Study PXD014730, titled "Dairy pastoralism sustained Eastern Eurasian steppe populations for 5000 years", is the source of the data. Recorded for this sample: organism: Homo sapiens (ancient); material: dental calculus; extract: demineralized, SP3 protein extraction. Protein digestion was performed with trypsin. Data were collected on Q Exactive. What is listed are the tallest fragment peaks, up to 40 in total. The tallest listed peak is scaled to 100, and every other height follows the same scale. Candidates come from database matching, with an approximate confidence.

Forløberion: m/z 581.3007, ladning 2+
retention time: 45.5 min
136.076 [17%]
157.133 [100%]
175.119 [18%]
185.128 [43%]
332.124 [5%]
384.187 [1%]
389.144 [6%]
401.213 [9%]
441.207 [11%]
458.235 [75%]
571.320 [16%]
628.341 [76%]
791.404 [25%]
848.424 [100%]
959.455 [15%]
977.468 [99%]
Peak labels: 175.119 (y1); 401.213 (y3); 458.235 (y4); 571.320 (y5); 628.341 (y6); 791.404 (y7); 848.424 (y8); 977.468 (y9); 185.128 (b2); 384.187 (y3-17); 441.207 (y4-17); 959.455 (y9-18); 157.133 (a2); 136.076 (imm Y)
Candidate: ALEGYGIGPER
Assignment confidence: almost certain, 99%
Elemental formula: C51H80N14O17
Calculated monoisotopic mass: 1160.5826 Da
Error: +3.7 ppm
Cleavages seen: 8 of 10
Order not shown by the fragments: A1-L2, P9-E10